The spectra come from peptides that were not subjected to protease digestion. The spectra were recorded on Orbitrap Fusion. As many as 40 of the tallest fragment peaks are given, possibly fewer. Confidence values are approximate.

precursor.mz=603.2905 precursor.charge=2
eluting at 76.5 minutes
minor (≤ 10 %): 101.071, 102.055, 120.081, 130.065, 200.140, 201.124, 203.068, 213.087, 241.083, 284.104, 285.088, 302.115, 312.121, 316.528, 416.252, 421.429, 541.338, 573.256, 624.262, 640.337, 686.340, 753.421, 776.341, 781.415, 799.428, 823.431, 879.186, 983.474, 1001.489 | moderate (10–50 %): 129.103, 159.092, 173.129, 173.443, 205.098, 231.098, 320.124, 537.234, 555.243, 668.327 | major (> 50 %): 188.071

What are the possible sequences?
EEAKDLLSDW
Confidence: very strong

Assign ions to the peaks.
102.055 -> a1, 159.092 -> imm W, 173.129 -> int(LS-CO), 200.140 -> int(AK), 201.124 -> int(LS), 203.068 -> int(SD), 205.098 -> y1, 231.098 -> a2, 241.083 -> b2-H2O, 302.115 -> y2-H2O, 312.121 -> b3-H2O, 320.124 -> y2, 555.243 -> b5-H2O, 573.256 -> b5, 668.327 -> b6-H2O, 686.340 -> b6, 781.415 -> b7-H2O, 799.428 -> b7, 983.474 -> b9-H2O, 1001.489 -> b9

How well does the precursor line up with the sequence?
The error is +4.4 ppm relative to the theoretical m/z of 603.2879.

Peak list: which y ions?
y1 and y2.